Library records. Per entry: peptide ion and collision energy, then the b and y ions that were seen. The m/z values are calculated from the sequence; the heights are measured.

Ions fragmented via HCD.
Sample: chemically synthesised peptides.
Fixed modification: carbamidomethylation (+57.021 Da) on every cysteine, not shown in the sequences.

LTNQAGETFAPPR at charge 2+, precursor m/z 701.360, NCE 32
175.119 8 y1
215.139 9 b2
272.172 7 y2
329.182 3 b3
369.224 71 y3
440.262 19 y4
457.241 6 b4
528.278 11 b5
587.330 17 y5
688.378 30 y6
817.420 11 y7
874.442 100 y8
945.479 76 y9
1073.537 22 y10
1187.580 20 y11
1288.628 4 y12

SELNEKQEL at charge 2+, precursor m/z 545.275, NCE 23
132.102 30 y1
217.082 100 b2
261.145 11 y2
330.166 24 b3
437.237 32 y7 2+
444.209 10 b4
479.727 63 b8 2+
517.298 19 y4
573.251 15 b5
646.341 23 y5
701.346 8 b6
760.384 70 y6
829.405 36 b7
873.468 83 y7
958.448 51 b8

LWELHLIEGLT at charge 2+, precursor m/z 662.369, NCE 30
120.066 79 y1
233.150 17 y2
290.171 4 y3
300.171 31 b2
340.182 2 b5 2+
396.724 9 b6 2+
419.214 5 y4
429.213 14 b3
453.266 4 b7 2+
517.787 3 b8 2+
532.298 11 y5
542.297 3 b4
546.298 20 b9 2+
679.356 39 b5
782.441 4 y7
792.440 79 b6
895.525 6 y8
905.524 49 b7
1024.567 9 y9
1034.567 28 b8
1091.588 100 b9
1204.672 16 b10
1210.647 4 y10

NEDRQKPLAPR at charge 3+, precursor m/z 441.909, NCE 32
175.119 15 y1
244.093 5 b2
272.172 12 y2
277.176 41 y5 2+
343.209 29 y3
359.120 2 b3
386.191 2 b6 2+
434.717 5 b7 2+
456.293 40 y4
483.304 8 y8 2+
515.221 6 b4
540.817 15 y9 2+
553.346 100 y5
605.339 15 y10 2+
643.279 7 b5
771.374 22 b6
809.499 2 y7

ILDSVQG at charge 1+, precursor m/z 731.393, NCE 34
204.098 69 y2
227.175 100 b2
303.166 17 y3
342.202 74 b3
390.198 4 y4
429.234 58 b4
505.225 2 y5
528.303 14 b5
656.361 1 b6

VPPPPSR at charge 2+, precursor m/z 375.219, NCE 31
175.119 2 y1
197.128 14 b2
228.632 10 y4 2+
277.158 31 y5 2+
325.685 43 y6 2+
359.204 6 y3
456.257 25 y4
553.309 100 y5
650.362 5 y6

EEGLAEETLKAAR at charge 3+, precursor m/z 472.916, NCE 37
175.119 68 y1
223.148 10 y4 2+
246.156 17 y2
259.092 20 b2
279.690 4 y5 2+
316.114 2 b3
317.193 82 y3
330.214 28 y6 2+
394.735 29 y7 2+
445.288 96 y4
459.256 43 y8 2+
494.775 100 y9 2+
551.317 2 y10 2+
558.372 72 y5
579.828 11 y11 2+
659.420 98 y6
788.462 94 y7
917.505 38 y8
988.542 34 y9

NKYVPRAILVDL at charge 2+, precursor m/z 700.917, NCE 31
132.102 10 y1
243.145 52 b2
247.129 38 y2
346.197 6 y3
406.208 56 b3
459.281 2 y4
471.780 9 b8 2+
505.277 37 b4
528.322 41 b9 2+
577.856 31 b10 2+
635.369 26 b11 2+
643.895 9 y11 2+
829.468 2 b7
896.556 86 y8
942.552 11 b8
995.625 56 y9
1055.636 25 b9
1154.704 24 b10
1158.688 100 y10
1269.731 7 b11

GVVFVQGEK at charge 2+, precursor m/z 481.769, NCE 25
147.113 3 y1
157.097 33 b2
256.166 24 b3
333.177 9 y3
354.190 3 y6 2+
403.234 5 b4
403.724 38 y7 2+
461.235 13 y4
502.302 2 b5
560.304 43 y5
707.372 100 y6
806.441 71 y7

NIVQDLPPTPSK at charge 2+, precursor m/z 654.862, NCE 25
147.113 3 y1
228.134 69 b2
327.203 36 b3
331.198 31 y3
455.261 4 b4
491.764 4 y9 2+
529.298 5 y5
541.298 21 y10 2+
570.288 16 b5
626.351 100 y6
683.372 25 b6
739.435 18 y7
780.425 2 b7
854.462 34 y8
978.525 9 b9
982.520 61 y9
1081.589 72 y10

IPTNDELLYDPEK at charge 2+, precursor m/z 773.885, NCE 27
147.113 5 y1
211.144 7 b2
276.155 2 y2
312.192 2 b3
373.208 48 y3
426.235 1 b4
488.235 10 y4
541.262 4 b5
651.298 11 y5
668.817 2 y11 2+
670.304 6 b6
717.343 100 y12 2+
764.383 10 y6
783.388 7 b7
877.467 5 y7
896.472 3 b8
1006.509 5 y8
1059.536 1 b9
1121.536 5 y9
1174.563 13 b10
1235.579 7 y10
1336.627 13 y11
1433.679 5 y12

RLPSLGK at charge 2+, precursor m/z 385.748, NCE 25
147.113 51 y1
204.134 88 y2
270.192 14 b2
312.695 2 b6 2+
317.218 10 y3
404.250 4 y4
454.277 54 b4
501.303 18 y5
567.361 77 b5
614.387 5 y6
624.383 100 b6

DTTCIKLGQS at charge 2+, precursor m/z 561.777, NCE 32
106.050 22 y1
217.082 67 b2
234.108 8 y2
291.130 8 y3
318.130 5 b3
403.215 17 y7 2+
404.214 13 y4
445.226 13 b8 2+
453.739 20 y8 2+
478.160 11 b4
504.263 2 y9 2+
532.309 100 y5
591.244 6 b5
645.393 80 y6
805.424 62 y7
832.423 7 b7
889.445 12 b8
906.471 37 y8
1017.503 3 b9

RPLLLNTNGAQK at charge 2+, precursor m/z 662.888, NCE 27
147.113 54 y1
254.161 5 b2
275.171 37 y2
346.208 12 y3
367.245 6 b3
403.230 22 y4
404.756 4 b7 2+
461.777 6 b8 2+
480.329 15 b4
490.288 49 b9 2+
517.273 3 y5
525.806 16 b10 2+
584.838 2 y11 2+
589.836 8 b11 2+
593.413 21 b5
618.321 9 y6
707.456 22 b6
732.363 11 y7
808.504 12 b7
845.448 7 y8
922.547 25 b8
958.532 3 y9
979.568 27 b9
1050.605 100 b10
1168.668 18 y11
1178.664 60 b11